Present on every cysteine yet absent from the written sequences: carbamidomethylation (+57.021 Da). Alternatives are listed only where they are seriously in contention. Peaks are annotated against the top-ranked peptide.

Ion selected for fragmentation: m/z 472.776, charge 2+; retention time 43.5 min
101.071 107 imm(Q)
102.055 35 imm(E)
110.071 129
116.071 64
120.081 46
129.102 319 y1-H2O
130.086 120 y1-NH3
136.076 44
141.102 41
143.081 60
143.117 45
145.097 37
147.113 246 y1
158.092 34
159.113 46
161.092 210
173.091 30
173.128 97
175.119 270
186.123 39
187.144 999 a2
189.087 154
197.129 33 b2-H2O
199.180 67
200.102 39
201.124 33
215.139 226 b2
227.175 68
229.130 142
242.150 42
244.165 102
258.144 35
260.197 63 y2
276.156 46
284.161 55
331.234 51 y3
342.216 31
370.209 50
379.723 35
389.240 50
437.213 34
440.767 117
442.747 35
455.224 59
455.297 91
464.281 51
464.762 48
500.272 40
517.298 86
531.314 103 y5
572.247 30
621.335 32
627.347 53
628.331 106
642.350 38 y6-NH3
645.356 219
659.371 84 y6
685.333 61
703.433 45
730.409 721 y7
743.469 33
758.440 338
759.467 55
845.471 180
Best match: TIAQAEALK (confident, 99%)
Modifications: none
Molecular formula: C41H73N11O14
Calculated mass: 943.5338 Da
Explained intensity: 45%
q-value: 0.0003
Neutral mass: 943.537 Da
Likely also present: TSLQQLEK, 2+, precursor 473.76. Ions: b2 189.087, y2 276.156, y3 389.240, y4 517.298, y5 645.356, y6 758.440, y7 845.471

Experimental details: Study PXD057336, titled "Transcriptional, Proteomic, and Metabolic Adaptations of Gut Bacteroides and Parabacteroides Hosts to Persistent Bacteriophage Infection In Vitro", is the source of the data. Protease: trypsin. Run on Orbitrap Exploris 480, fragmented with HCD.